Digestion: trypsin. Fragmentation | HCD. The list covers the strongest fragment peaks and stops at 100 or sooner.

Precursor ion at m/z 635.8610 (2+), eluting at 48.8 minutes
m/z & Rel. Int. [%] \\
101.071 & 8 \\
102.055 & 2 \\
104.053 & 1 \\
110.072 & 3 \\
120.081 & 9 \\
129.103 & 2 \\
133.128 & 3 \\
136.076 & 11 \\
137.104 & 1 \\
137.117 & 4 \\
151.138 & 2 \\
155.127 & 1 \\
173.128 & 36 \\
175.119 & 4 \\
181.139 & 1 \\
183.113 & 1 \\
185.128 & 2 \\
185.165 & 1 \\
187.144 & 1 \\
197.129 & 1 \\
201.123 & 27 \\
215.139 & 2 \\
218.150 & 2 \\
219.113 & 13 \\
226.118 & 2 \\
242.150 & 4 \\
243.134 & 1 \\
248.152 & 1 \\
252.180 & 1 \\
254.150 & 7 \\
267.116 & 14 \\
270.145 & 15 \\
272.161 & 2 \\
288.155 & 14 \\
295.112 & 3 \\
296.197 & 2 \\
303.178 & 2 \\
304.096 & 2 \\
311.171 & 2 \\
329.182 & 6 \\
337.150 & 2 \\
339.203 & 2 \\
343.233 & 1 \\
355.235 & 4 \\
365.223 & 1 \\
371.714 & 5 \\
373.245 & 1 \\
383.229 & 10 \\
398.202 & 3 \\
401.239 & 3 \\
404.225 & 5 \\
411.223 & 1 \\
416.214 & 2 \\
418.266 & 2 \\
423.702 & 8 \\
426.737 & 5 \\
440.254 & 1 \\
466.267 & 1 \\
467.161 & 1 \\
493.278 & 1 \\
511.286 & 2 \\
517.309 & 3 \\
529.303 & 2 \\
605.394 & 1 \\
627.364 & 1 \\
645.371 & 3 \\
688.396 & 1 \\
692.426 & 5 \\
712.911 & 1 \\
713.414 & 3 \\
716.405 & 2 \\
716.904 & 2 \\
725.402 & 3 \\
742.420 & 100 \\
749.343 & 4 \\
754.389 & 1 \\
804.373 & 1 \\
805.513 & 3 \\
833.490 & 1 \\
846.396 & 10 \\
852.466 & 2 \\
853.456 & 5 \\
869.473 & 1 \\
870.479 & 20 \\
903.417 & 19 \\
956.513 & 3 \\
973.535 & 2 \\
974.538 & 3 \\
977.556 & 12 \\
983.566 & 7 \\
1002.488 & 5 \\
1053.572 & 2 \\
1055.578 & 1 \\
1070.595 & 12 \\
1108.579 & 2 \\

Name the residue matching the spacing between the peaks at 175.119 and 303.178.
The gap is 128.059, which matches glutamine (Q), residue mass 128.059.

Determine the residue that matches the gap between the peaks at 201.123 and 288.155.
Gap: 87.032 | Match: serine (S) | Residue mass: 87.032

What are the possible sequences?
SLSLQPQLTQR
P(correct): 99%

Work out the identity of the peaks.
742.42 y6+, 173.13 a2+, 201.12 b2+, 870.48 y7+, 270.15 b3-H2O+, 288.16 b3+, 1070.60 y9+, 383.23 b4-H2O+, 101.07 Imm-Q, 983.57 y8+, 329.18 int(SLQ), 404.23 y3+, 853.46 y7-NH3+, 426.74 y7-H2O++, 371.71 y6++, 242.15 int(LQ), 175.12 y1+, 517.31 y4+, 401.24 b4+, 645.37 y5+, 311.17 int(SLQ-H2O), 226.12 int(QP), 511.29 b5-H2O+, 529.30 b5+, 1053.57 y9-NH3+, 303.18 y2+, 215.14 int(LT), 339.20 int(LQP), 852.47 y7-H2O+, 373.25 a4+, 197.13 int(LT-H2O), 183.11 b2-H2O+, 187.14 int(LT-CO)